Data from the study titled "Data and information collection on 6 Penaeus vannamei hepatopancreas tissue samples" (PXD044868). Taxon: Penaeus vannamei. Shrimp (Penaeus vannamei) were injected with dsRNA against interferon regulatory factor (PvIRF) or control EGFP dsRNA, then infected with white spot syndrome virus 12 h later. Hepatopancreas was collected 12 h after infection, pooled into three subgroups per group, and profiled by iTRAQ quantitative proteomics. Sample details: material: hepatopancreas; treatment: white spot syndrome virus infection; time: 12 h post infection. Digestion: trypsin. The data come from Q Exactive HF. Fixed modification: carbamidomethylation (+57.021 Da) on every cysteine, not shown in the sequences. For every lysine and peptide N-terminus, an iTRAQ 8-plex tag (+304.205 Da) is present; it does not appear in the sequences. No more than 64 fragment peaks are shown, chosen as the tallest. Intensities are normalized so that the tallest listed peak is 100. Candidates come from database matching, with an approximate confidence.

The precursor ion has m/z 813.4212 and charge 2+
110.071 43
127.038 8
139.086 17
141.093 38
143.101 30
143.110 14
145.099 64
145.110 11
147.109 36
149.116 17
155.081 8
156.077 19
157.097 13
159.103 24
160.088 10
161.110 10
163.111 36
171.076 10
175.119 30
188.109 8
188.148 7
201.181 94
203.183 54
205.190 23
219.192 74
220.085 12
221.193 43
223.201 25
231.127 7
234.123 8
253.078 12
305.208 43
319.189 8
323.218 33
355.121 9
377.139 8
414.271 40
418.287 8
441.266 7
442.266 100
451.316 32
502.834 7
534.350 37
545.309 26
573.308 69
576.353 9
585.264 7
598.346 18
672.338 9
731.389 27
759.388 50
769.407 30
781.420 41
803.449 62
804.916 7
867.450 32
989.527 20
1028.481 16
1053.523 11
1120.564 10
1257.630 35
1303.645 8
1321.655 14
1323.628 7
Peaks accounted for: {"110.071": "imm(H)", "305.208": "tag ion", "414.271": "a1", "442.266": "b1", "451.316": "y1", "534.350": "y2-64", "545.309": "a2", "573.308": "b2", "598.346": "y2", "731.389": "a3", "759.388": "b3", "781.420": "prec-64(2+)", "803.449": "y5-64", "804.916": "prec-17(2+)", "867.450": "y5", "989.527": "y6-64", "1028.481": "b6", "1053.523": "y6", "1120.564": "y7-64"}
Best hit: HMWPGDM(ox)K
Est. probability: 0.98
Formula: C58[13C]14H112N18[15N]2O18S2
Theoretical neutral mass: 1624.8315 Da
Precursor mass error: -2.3 ppm
Share of listed intensity explained: 42%
Cleavages seen: 5 of 7
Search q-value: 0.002
Neutral mass: 1624.828 Da